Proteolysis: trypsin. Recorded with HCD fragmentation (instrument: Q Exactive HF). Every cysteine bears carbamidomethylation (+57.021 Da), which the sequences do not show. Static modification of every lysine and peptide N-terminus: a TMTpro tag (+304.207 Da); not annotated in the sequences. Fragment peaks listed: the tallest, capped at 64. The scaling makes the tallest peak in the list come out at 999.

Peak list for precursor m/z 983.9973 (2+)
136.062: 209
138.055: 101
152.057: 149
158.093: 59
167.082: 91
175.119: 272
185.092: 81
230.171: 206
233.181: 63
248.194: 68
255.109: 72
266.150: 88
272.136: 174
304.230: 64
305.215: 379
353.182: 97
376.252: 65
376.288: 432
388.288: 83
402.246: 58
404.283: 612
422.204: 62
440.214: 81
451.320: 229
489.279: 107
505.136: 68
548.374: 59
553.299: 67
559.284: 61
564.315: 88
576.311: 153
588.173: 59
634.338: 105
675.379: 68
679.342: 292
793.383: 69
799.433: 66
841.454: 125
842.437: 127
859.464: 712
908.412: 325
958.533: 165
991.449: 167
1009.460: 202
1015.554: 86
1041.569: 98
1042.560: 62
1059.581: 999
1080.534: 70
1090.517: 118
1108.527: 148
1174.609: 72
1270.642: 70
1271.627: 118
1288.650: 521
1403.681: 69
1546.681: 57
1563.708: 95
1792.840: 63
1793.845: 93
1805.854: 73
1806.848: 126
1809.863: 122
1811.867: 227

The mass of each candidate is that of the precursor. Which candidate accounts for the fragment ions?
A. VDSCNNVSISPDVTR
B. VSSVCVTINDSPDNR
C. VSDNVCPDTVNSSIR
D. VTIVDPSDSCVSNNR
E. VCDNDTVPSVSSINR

Candidate E.

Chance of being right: 0.99
Peak labels: y10 at 1059.581, y8 at 859.464, b1 at 404.283, y12 at 1288.650, a1 at 376.288, intact tag at 305.215, b5 at 908.412, b3 at 679.342, y1 at 175.119, b6 at 1009.460, y2-17 at 272.136, b6-18 at 991.449, y9 at 958.533, y5 at 576.311, b7 at 1108.527, y8-17 at 842.437, y8-18 at 841.454, y12-17 at 1271.627, b7-18 at 1090.517, y4 at 489.279, y10-18 at 1041.569, y14 at 1563.708, PS-18 internal at 167.082, b2 at 564.315, PS internal at 185.092, y11 at 1174.609, a7 at 1080.534, y12-18 at 1270.642, b4 at 793.383, y13 at 1403.681, y6 at 675.379, CDND internal at 505.136, y10-17 at 1042.560, y5-17 at 559.284, y1-17 at 158.093, y3 at 402.246, y14-17 at 1546.681